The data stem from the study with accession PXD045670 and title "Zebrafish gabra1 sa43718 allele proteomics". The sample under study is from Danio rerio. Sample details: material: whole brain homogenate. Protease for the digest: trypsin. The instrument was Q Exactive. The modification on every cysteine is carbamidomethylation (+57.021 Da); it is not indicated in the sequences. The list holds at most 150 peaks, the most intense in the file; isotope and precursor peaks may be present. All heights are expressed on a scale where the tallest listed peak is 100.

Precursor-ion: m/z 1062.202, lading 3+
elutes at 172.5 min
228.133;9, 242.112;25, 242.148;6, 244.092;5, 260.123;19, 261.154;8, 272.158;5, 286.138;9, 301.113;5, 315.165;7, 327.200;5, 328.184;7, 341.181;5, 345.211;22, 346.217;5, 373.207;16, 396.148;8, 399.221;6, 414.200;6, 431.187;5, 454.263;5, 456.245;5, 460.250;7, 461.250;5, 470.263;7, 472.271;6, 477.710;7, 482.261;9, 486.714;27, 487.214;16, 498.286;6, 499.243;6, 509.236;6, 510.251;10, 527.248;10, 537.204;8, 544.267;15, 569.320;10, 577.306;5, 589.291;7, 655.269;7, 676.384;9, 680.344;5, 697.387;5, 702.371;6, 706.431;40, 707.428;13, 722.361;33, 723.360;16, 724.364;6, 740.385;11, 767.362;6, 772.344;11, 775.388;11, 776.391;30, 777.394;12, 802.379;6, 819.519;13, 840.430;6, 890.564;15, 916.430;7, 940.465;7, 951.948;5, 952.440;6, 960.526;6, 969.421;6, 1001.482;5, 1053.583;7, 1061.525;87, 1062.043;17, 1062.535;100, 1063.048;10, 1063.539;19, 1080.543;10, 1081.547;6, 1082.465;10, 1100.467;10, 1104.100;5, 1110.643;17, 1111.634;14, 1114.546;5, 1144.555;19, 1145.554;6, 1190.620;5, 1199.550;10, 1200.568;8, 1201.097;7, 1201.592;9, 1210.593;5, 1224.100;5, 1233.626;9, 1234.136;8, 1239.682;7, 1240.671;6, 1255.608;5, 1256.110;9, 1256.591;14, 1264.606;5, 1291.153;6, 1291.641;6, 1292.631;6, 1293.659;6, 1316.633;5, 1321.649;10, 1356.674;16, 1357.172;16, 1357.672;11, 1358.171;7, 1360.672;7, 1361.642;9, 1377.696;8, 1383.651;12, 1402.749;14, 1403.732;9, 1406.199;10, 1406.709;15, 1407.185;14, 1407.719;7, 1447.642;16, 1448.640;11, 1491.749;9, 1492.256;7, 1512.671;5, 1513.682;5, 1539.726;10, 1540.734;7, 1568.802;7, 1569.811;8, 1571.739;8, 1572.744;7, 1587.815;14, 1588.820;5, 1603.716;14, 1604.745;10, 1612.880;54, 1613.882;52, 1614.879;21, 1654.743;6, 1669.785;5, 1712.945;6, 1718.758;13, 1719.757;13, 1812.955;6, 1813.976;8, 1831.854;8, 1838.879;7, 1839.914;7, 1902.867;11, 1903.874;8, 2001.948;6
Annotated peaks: 261.154 (y2); 460.250 (y4); 589.291 (y5); 702.371 (y6); 940.465 (y8); 1144.555 (y10); 1447.642 (y13); 1603.716 (y15); 802.379 (y15^2); 1718.758 (y16); 1831.854 (y17); 916.430 (y17^2); 1902.867 (y18); 951.948 (y18^2); 2001.948 (y19); 1001.482 (y19^2); 1114.546 (y21^2); 1200.568 (y23^2); 1264.606 (y24^2); 1377.696 (y26^2); 431.187 (b5); 544.267 (b6); 1080.543 (y10-64); 1383.651 (y13-64); 1539.726 (y15-64); 1838.879 (y18-64); 1255.608 (y24-18^2); 1256.110 (y24-17^2); 527.248 (b6-17); 1081.547 (y10-64+i); 1145.554 (y10+i); 1448.640 (y13+i); 1540.734 (y15-64+i); 1719.757 (y16+i); 1903.874 (y18+i)
Best candidate: AASSNLIQGDIIVAIDGVSTDGM[Oxidation]THLEAQNK, 0.90; alternatively TTGIVMDSGDGVTHTVPIYEGYALPHAILR via the M+1 peak, 0.05
Mods: oxidation on M23; Elemental formula: C133H222N38O50S; Calculated mass: 3183.5718 Da; Bonds covered: 17 of 30; Source protein: LIM domain-binding protein 3a isoform 2 (ldb3a, A0AB13ABV2); Protein positions: 39-69; Taxon: Danio rerio; Observed mass: 3183.584 Da